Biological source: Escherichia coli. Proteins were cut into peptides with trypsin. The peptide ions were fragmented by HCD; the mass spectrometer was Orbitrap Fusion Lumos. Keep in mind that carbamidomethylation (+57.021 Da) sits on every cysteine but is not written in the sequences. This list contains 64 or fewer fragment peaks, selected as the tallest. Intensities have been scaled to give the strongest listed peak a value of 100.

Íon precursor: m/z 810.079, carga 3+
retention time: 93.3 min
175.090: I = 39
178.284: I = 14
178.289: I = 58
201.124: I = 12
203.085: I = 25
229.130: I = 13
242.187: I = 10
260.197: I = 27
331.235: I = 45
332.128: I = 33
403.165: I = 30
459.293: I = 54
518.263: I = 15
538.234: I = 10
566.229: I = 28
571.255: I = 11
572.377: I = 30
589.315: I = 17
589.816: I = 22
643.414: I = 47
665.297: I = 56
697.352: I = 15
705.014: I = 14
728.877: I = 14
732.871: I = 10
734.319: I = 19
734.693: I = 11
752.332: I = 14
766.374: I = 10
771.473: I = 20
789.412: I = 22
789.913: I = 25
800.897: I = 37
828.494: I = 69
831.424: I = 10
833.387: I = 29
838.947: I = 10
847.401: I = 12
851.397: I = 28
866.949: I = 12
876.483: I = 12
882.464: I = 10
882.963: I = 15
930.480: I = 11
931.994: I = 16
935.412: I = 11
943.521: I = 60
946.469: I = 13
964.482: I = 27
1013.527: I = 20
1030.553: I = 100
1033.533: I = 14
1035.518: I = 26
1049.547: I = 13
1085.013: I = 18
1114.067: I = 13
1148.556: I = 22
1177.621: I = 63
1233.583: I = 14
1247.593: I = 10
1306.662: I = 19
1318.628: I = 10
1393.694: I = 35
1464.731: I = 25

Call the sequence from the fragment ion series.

The precursor's neutral mass is 2427.215 Da, given m/z 810.079 and charge 3+.

y ions in order from the C-terminus, measured from water plus a proton (19.018):
y2 260.197: +241.179 = possibly K + L/I (order not shown)
y3 331.235: +71.038 = A
y4 459.293: +128.058 = Q
y5 572.377: +113.084 = L/I
y6 643.414: +71.037 = A
y7 771.473: +128.059 = Q
y8 828.494: +57.021 = G
y9 943.521: +115.027 = D
y10 1030.553: +87.032 = S
y11 1177.621: +147.068 = F
y12 1306.662: +129.041 = E
y13 1393.694: +87.032 = S
y14 1464.731: +71.037 = A
The gap from the last y ion to the whole peptide (MH+) is 963.49, which corresponds to a stretch of undetermined residues

Reading from the N-terminal end, the b series starts at a proton (1.007):
b2 203.085: +202.078 = possibly A + M, or D + S, or T + T (order not shown)
b3 332.128: +129.043 = E
b4 403.165: +71.037 = A
b5 566.229: +163.064 = Y
b6 665.297: +99.068 = V
b7 752.332: +87.035 = S
b8 851.397: +99.065 = V
b9 964.482: +113.085 = L/I
b10 1035.518: +71.036 = A

Combined: [202.078 Da]EAYVSVLASEFSDGQALQA[241.179 Da]. These steps give only the mass of each gap. L stands for leucine or isoleucine, which have the same mass.

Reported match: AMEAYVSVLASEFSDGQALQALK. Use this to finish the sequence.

AM accounts for the 202.078 gap (calc. 202.078).
LK accounts for the 241.179 gap (calc. 241.179).
The peptide's calculated mass is 2427.199 Da.

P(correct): 0.99
Identified fragments: [(175.090, "a2"), (203.085, "b2"), (242.187, "y2-18"), (260.197, "y2"), (331.235, "y3"), (332.128, "b3"), (403.165, "b4"), (459.293, "y4"), (538.234, "a5"), (566.229, "b5"), (572.377, "y5"), (589.315, "y11^2+"), (589.816, "y11^2+ isotope"), (643.414, "y6"), (665.297, "b6"), (697.352, "y13^2+"), (732.871, "y14^2+"), (734.319, "b7-18"), (752.332, "b7"), (771.473, "y7"), (789.412, "y15^2+"), (789.913, "y15^2+ isotope"), (828.494, "y8"), (833.387, "b8-18"), (838.947, "y16^2+"), (851.397, "b8"), (882.464, "y17^2+"), (882.963, "y17^2+ isotope"), (931.994, "y18^2+"), (943.521, "y9"), (946.469, "b9-18"), (964.482, "b9"), (1013.527, "y19^2+"), (1030.553, "y10"), (1035.518, "b10"), (1177.621, "y11"), (1233.583, "b12-18"), (1306.662, "y12"), (1393.694, "y13"), (1464.731, "y14")]